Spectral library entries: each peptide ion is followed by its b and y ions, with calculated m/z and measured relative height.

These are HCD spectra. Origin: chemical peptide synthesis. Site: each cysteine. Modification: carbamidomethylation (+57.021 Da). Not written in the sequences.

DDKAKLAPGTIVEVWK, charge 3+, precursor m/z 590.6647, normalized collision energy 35
147.113[42.0%] "y1";231.061[13.0%] "b2";330.689[3.0%] "y5++";333.192[83.0%] "y2";336.190[6.0%] "b6++";
359.156[9.0%] "b3";371.708[19.0%] "b7++";387.231[3.0%] "y6++";420.235[7.0%] "b8++";430.193[33.0%] "b4";
432.261[32.0%] "y3";448.745[3.0%] "b9++";499.269[16.0%] "b10++";514.792[71.0%] "y9++";550.311[4.0%] "y10++";
555.811[15.0%] "b11++";558.288[14.0%] "b5";561.303[54.0%] "y4";605.346[4.0%] "b12++";660.372[100.0%] "y5";
669.867[11.0%] "b13++";671.372[15.0%] "b6";706.419[6.0%] "y13++";742.409[56.0%] "b7";773.456[38.0%] "y6";
874.503[24.0%] "y7";896.484[6.0%] "b9";931.525[51.0%] "y8";997.531[15.0%] "b10";1028.578[35.0%] "y9";
1099.615[5.0%] "y10";1110.615[6.0%] "b11";1212.699[3.0%] "y11"

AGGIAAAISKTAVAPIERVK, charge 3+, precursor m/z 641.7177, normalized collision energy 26
129.066[3.0%] "b2";147.113[3.0%] "y1";186.087[7.0%] "b3";299.171[21.0%] "b4";370.208[14.0%] "b5";
371.235[47.0%] "y6++";402.282[2.0%] "y3";406.753[23.0%] "y7++";441.246[12.0%] "b6";456.287[6.0%] "y8++";
471.274[5.0%] "b11++";491.806[2.0%] "y9++";506.793[8.0%] "b12++";512.283[11.0%] "b7";531.325[4.0%] "y4";
542.330[13.0%] "y10++";556.327[11.0%] "b13++";591.846[5.0%] "b14++";606.377[4.0%] "y11++";625.367[8.0%] "b8";
640.372[1.0%] "b15++";644.409[5.0%] "y5";649.893[14.0%] "y12++";706.435[21.0%] "y13++";712.399[2.0%] "b9";
741.462[66.0%] "y6";741.954[41.0%] "y14++";777.472[53.0%] "y15++";812.499[21.0%] "y7";812.991[100.0%] "y16++";
840.494[1.0%] "b10";869.533[3.0%] "y17++";889.020[1.0%] "b19++";898.044[7.0%] "y18++";911.567[8.0%] "y8";
926.554[5.0%] "y19++";941.541[2.0%] "b11";982.604[3.0%] "y9";1012.579[10.0%] "b12";1083.652[4.0%] "y10";
1111.647[7.0%] "b13";1182.684[6.0%] "b14"

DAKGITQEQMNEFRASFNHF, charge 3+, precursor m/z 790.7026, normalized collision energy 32
166.086[19.2%] "y1";187.071[25.0%] "b2";303.145[100.0%] "y2";315.166[25.0%] "b3";372.188[100.0%] "b4";
417.188[17.3%] "y3";422.214[3.8%] "b8++";485.272[51.9%] "b5";513.251[19.2%] "y8++";564.257[7.7%] "y4";
586.320[11.5%] "b6";634.794[5.8%] "y10++";651.289[9.6%] "y5";700.314[7.7%] "y11++";714.378[7.7%] "b7";
722.326[9.6%] "y6";746.840[5.8%] "b13++";764.344[17.3%] "y12++";828.865[26.9%] "y13++";843.421[9.6%] "b8";
860.410[7.7%] "b15++";878.427[9.6%] "y7";892.894[23.1%] "y14++";903.926[11.5%] "b16++";943.418[96.1%] "y15++";
971.479[3.8%] "b9";977.460[13.5%] "b17++";999.960[23.1%] "y16++";1025.495[15.4%] "y8";1028.471[84.6%] "y17++";
1034.481[59.6%] "b18++";1092.518[9.6%] "y18++";1154.538[5.8%] "y9";1268.581[9.6%] "y10";1399.621[3.8%] "y11"

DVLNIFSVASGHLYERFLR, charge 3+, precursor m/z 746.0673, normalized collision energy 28
175.119[1.0%] "y1";215.103[23.0%] "b2";328.187[9.0%] "b3";442.230[17.0%] "b4";555.314[10.0%] "b5";
595.825[2.0%] "y9++";639.341[5.0%] "y10++";674.860[13.0%] "y11++";702.382[1.0%] "b6";724.394[10.0%] "y12++";
767.910[34.0%] "y13++";841.444[100.0%] "y14++";897.986[29.0%] "y15++";955.008[47.0%] "y16++";1011.550[23.0%] "y17++"

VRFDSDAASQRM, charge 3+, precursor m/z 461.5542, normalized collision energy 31
150.058[8.0%] "y1";256.177[5.0%] "b2";259.640[2.0%] "b4++";261.129[6.0%] "y4++";296.647[3.0%] "y5++";
306.159[7.0%] "y2";360.669[7.0%] "b6++";396.188[3.0%] "b7++";434.218[22.0%] "y3";518.272[14.0%] "b4";
521.250[100.0%] "y4";592.287[44.0%] "y5";605.304[11.0%] "b5";663.324[10.0%] "y6";720.331[72.0%] "b6";
778.351[1.0%] "y7";791.368[36.0%] "b7";862.405[5.0%] "b8"

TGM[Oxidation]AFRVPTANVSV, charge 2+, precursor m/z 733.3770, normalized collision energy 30
118.086[6.0%] "y1";159.076[3.0%] "b2";205.118[45.0%] "y2";304.187[7.0%] "y3";306.112[16.0%] "b3";
377.149[10.0%] "b4";390.197[2.0%] "b7++";418.230[3.0%] "y4";438.723[3.0%] "b8++";489.247[13.0%] "b9++";
524.217[3.0%] "b5";524.766[29.0%] "b10++";581.787[100.0%] "b11++";631.322[46.0%] "b12++";674.838[7.0%] "b13++";
680.318[20.0%] "b6";687.367[17.0%] "y7";779.387[65.0%] "b7";786.436[8.0%] "y8";942.537[6.0%] "y9";
977.487[14.0%] "b9";1048.524[37.0%] "b10";1089.605[7.0%] "y10";1160.642[7.0%] "y11";1162.567[68.0%] "b11";
1261.636[18.0%] "b12"

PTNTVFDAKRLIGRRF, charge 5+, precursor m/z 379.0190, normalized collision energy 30
166.086[4.0%] "y1";199.108[6.0%] "b2";313.151[10.0%] "b3";349.230[1.0%] "y8+++";372.909[47.0%] "y9+++";
381.243[2.0%] "y6++";411.251[53.0%] "y10+++";414.198[26.0%] "b4";460.274[100.0%] "y11+++";493.297[4.0%] "y12+++";
535.310[1.0%] "y4";558.859[4.0%] "y9++";616.373[5.0%] "y10++"

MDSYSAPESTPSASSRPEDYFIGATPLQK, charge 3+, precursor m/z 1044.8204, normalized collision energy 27
247.075[9.5%] "b2";275.171[2.4%] "y2";334.107[11.9%] "b3";485.308[21.4%] "y4";584.202[4.8%] "b5";
586.356[4.8%] "y5";655.239[9.5%] "b6";714.414[7.1%] "y7";904.963[4.8%] "y16++";1032.523[23.8%] "y19++";
1083.047[7.1%] "y20++";1126.563[7.1%] "y21++";1137.630[4.8%] "y10";1191.085[2.4%] "y22++";1239.611[100.0%] "y23++";
1275.130[11.9%] "y24++";1318.646[11.9%] "y25++"

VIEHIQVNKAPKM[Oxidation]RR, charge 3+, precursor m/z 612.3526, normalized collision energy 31
175.119[20.0%] "y1";213.160[24.0%] "b2";352.205[8.0%] "y5++";479.261[20.0%] "b4";508.793[4.0%] "y8++";
558.327[20.0%] "y9++";592.345[16.0%] "b5";622.356[56.0%] "y10++";678.898[60.0%] "y11++";679.401[40.0%] "b12++";
703.403[4.0%] "y5";747.428[44.0%] "y12++";811.949[100.0%] "y13++";830.969[4.0%] "b14++";868.491[8.0%] "y14++"

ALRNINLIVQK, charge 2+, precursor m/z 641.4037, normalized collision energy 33
147.113[36.0%] "y1";275.171[27.0%] "y2";341.230[7.0%] "b3";341.703[17.0%] "b6++";374.240[26.0%] "y3";
398.245[26.0%] "b7++";454.787[5.0%] "b8++";455.272[6.0%] "b4";487.324[5.0%] "y4";504.322[2.0%] "b9++";
568.357[6.0%] "b5";682.399[43.0%] "b6";714.451[3.0%] "y6";795.484[100.0%] "b7";908.568[99.0%] "b8";
1007.636[67.0%] "b9";1135.695[20.0%] "b10"